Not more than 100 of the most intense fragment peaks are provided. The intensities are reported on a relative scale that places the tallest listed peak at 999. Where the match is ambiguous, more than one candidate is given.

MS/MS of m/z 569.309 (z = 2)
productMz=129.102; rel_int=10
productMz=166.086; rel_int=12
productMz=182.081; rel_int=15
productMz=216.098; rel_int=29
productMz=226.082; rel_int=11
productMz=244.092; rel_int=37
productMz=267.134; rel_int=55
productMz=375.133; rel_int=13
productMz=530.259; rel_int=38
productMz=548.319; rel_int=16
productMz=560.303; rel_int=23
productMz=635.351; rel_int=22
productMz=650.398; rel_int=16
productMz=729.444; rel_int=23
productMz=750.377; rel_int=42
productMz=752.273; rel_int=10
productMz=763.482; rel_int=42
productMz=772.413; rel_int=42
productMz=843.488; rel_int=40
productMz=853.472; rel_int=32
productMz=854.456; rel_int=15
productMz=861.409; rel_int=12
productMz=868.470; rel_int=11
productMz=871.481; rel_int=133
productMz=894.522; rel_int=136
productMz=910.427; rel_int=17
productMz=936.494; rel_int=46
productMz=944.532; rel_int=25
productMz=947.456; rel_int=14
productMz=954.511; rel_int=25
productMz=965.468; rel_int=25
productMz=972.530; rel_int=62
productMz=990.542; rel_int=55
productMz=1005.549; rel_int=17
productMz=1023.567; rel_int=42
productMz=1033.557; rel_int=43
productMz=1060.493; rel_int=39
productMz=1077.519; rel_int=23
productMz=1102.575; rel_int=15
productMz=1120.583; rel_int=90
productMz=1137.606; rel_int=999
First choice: NEMLRKVTF 0.99
Modifications: none
Formula: C50H84N14O14S
Calculated monoisotopic mass: 1136.6012 Da
Matched intensity: 76%
Bonds covered: 7 of 8
Protein: Sodium/hydrogen exchanger 6 (SLC9A6, Q92581)
Protein positions: 170-178
Fragment matches:
- 166.086: y1
- 216.098: a2
- 226.082: b2-H2O
- 244.092: b2
- 267.134: y2
- 375.133: b3
- 560.303: prec-H2O^2+
- 650.398: y5
- 763.482: y6
- 772.413: b6
- 843.488: a7
- 853.472: b7-H2O
- 854.456: b7-NH3
- 871.481: b7
- 894.522: y7
- 944.532: a8
- 954.511: b8-H2O
- 972.530: b8
- 1005.549: y8-H2O
- 1023.567: y8
- 1137.606: prec

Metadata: The sample material stems from Homo sapiens. Sample conditions: strain: C8166; material: T cell line cells; treatment: uninfected; extract: HLA class I-bound peptides (W6/32 immunoprecipitation). Which protease was used? None; the peptides were measured undigested. Analysis was carried out on Orbitrap Fusion Lumos.